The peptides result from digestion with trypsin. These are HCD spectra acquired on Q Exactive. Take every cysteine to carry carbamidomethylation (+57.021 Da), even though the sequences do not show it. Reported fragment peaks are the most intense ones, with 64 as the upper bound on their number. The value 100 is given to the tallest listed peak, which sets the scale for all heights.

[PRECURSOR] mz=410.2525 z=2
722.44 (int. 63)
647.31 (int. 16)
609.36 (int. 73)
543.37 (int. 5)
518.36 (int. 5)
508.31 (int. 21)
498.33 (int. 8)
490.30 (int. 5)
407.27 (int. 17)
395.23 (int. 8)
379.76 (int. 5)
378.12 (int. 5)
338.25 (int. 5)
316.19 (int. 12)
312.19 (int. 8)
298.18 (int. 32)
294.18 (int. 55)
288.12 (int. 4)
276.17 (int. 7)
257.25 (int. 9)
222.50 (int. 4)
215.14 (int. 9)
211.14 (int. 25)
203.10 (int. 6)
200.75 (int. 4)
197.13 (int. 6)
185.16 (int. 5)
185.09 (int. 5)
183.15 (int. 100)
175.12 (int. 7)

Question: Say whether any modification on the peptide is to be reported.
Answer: Modifications to report: none.

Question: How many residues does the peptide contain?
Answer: The peptide is 7 residues long.

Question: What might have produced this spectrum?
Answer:
#1 PLTTLFK | very strong, 98%

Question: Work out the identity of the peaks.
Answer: a2 = 183.15, internal TT-H2O = 185.09, internal LT-H2O = 197.13, internal TT = 203.10, b2 = 211.14, internal LT = 215.14, y2-H2O = 276.17, y2 = 294.18, internal LTT-H2O = 298.18, b3 = 312.19, internal LTT = 316.19, b4-H2O = 395.23, y3 = 407.27, y4-H2O = 490.30, y4 = 508.31, y5 = 609.36, y6 = 722.44

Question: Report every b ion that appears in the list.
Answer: b2 and b3.

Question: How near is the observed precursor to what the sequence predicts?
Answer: By calculation the m/z is 410.2524, which means an error of +0.3 ppm.

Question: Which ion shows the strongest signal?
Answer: m/z 183.15, ion a2, the first 2 residues (PL), charge 1+, minus CO.